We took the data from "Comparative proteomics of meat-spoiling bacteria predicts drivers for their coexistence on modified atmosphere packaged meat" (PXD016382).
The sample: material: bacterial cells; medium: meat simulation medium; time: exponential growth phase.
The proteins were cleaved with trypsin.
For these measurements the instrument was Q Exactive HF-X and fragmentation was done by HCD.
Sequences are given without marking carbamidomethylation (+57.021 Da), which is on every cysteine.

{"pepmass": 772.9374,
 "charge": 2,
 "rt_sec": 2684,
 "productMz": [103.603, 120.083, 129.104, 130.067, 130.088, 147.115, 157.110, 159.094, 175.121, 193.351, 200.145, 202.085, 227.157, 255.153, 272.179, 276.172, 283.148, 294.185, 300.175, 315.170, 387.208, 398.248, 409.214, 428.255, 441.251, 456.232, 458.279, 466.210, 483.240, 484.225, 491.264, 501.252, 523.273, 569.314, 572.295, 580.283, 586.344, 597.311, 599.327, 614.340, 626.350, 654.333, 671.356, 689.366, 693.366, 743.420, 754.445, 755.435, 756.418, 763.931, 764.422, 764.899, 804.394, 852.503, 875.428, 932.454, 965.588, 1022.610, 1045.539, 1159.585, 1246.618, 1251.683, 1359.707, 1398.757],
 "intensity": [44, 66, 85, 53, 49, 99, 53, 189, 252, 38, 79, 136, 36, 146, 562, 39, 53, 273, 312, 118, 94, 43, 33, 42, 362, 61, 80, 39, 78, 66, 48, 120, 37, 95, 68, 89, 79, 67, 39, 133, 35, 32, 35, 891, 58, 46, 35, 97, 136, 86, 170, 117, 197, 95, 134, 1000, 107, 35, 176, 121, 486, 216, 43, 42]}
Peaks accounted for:
mz,ion
147.115,y1 +K
294.185,y2 +F
409.214,y3 +D
580.283,y5 +GN
693.366,y6 +I
852.503,b8
965.588,b9 +I
1022.610,b10 +G
1251.683,b12 +ND
626.350,b12(2+)
1398.757,b13 +F
129.104,y1-H2O
130.088,y1-NH3
763.931,precursor-H2O(2+)
764.422,precursor-NH3(2+)
120.083,F immonium
Proposed peptides: {"RPVVGETIIGNDFK": 0.90}
Elemental formula: C69H113N19O21 | Explained intensity: 18% | From protein: Ribokinase (rbsK, A0AAW9K6Q3) | Protein positions: 21-34 | Neutral mass: 1543.860 Da
Further peaks fit a co-eluting peptide: WLSNIGADPTGGTTR, charge 2, m/z 773.40; its peaks: y1 175.121, y2 276.172, b2 300.175, b3 387.208, y5 491.264, b4 501.252, b5 614.340, b6 671.356, y7 689.366, y8 804.394, y9 875.428, y10 932.454, y11 1045.539, y12 1159.585, y13 1246.618, y14 1359.707